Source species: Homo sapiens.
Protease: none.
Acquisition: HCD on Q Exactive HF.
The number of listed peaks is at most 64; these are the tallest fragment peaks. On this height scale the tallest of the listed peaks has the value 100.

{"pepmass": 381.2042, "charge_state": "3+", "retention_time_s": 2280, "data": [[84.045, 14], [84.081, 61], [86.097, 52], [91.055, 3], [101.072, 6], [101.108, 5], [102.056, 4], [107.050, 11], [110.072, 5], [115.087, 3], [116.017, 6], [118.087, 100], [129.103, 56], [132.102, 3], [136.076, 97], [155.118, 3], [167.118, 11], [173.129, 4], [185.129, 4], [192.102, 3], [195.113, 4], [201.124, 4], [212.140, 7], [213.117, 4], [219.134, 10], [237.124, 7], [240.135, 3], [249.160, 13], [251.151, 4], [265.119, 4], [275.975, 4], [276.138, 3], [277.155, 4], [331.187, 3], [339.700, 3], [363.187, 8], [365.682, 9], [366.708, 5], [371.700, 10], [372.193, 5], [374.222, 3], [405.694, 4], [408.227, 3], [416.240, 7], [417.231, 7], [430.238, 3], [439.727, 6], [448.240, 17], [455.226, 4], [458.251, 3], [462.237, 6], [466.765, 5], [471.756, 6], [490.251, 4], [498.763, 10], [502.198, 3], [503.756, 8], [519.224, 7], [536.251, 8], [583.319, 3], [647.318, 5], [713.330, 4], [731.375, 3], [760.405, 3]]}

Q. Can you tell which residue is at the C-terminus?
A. Valine [V].

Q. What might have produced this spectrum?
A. KM(ox)NEKLYTV
Confidence: 99%
Next best: nothing close

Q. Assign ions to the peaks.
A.
- Imm-E-H2O, 84.045
- Imm-K-NH3, 84.081
- Imm-L/I, 86.097
- a1, 101.108
- Imm-E, 102.056
- y1, 118.087
- Imm-Y, 136.076
- y2-H2O, 201.124
- b2-CH4SO, 212.140
- y2, 219.134
- int YT-CO, 237.124
- int LY-CO, 249.160
- int YT, 265.119
- b2, 276.138
- int LY, 277.155
- b6-H2O++, 371.700
- b6-NH3++, 372.193
- b4-CH4SO, 455.226
- b7++, 462.237
- b4-NH3, 502.198
- b8-H2O++, 503.756
- b4, 519.224
- b5-CH4SO, 583.319
- b5, 647.318
- b6, 760.405